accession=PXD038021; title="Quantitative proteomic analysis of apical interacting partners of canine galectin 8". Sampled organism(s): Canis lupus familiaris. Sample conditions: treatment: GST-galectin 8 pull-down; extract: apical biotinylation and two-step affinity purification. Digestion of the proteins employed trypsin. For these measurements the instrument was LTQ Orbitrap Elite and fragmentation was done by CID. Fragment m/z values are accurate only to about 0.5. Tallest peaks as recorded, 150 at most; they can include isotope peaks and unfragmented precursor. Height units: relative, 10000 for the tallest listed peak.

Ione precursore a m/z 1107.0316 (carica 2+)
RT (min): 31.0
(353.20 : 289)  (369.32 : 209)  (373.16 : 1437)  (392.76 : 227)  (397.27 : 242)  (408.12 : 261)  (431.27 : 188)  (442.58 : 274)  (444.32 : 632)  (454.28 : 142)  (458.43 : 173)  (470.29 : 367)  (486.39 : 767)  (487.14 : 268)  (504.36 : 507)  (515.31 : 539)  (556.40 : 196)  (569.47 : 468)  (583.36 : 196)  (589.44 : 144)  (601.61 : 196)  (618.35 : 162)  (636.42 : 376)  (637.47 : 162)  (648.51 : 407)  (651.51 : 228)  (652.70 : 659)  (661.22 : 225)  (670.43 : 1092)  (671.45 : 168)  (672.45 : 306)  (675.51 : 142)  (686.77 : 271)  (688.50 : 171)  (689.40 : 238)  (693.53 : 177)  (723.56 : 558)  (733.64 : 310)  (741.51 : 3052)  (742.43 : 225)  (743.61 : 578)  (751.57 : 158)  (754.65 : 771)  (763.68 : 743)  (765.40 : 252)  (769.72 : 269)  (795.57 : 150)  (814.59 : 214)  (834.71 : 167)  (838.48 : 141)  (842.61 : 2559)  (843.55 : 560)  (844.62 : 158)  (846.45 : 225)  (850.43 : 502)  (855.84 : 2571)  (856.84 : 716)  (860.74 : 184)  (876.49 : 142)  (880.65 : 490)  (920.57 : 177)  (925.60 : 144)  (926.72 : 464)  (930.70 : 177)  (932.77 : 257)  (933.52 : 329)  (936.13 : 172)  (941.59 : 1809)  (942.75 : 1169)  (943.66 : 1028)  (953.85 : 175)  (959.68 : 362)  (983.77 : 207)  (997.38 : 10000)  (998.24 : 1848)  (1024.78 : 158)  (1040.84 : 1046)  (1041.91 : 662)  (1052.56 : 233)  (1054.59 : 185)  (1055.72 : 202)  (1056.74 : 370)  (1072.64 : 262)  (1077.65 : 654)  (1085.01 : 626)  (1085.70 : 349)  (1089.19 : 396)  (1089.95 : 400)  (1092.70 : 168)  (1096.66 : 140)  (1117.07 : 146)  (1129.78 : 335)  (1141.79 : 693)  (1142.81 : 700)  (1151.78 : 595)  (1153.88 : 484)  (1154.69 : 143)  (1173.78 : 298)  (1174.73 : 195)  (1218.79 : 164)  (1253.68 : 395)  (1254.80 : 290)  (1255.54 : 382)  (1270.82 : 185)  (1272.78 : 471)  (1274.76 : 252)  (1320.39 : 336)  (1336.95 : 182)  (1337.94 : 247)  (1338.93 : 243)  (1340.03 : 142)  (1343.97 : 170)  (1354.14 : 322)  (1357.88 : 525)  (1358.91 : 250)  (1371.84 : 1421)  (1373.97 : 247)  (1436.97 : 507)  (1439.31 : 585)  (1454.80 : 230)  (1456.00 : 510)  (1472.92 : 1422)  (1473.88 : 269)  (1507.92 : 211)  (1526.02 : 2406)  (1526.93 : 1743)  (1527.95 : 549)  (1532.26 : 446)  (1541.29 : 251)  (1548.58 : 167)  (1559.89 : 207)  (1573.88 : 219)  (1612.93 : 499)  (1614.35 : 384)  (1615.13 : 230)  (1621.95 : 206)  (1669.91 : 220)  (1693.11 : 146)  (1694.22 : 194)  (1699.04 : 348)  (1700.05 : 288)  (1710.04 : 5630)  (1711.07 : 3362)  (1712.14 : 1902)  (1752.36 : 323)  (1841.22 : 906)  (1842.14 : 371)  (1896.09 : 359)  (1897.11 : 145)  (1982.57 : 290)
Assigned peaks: 373.16 y3 | 444.32 y4 | 486.39 b5-18 | 504.36 b5 | 670.43 b7-18 | 671.45 b7-18 M+1 | 723.56 y7-18 | 741.51 y7 | 742.43 y7 M+1 | 842.61 y8 | 843.55 y8 M+1 | 855.84 y17^2 | 941.59 y9 | 942.75 y9 M+1 | 997.38 y20^2 | 1040.84 y10 | 1041.91 y10 M+1 | 1072.64 b11 | 1141.79 y11 | 1173.78 b12 | 1174.73 b12 M+1 | 1272.78 b13 | 1357.88 y13 | 1358.91 y13 M+1 | 1371.84 b14 | 1454.80 b15-18 | 1472.92 b15 | 1473.88 b15 M+1 | 1507.92 y15-18 | 1526.02 y15 | 1526.93 y15 M+1 | 1612.93 y16 | 1699.04 b17 | 1700.05 b17 M+1 | 1710.04 y17 | 1711.07 y17 M+1 | 1841.22 b19 | 1842.14 b19 M+1 | 1896.09 y19 | 1897.11 y19 M+1
Putative peptide: YGPGEPSPASETVVTPEAAPEK
Certainty: confident, 99%
Competing matches: none in contention
Molecular formula: C97H149N23O36; Matched intensity: 58%; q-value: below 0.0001; From protein: Neural cell adhesion molecule L1 (L1CAM, A0A8P0TCY1); Protein positions: 870-891; Organism: Canis lupus; Observed mass: 2212.049 Da; Order not shown by the fragments: Y1-G2, G4-E5, P8-A9, S10-E11, P16-E17, P20-K22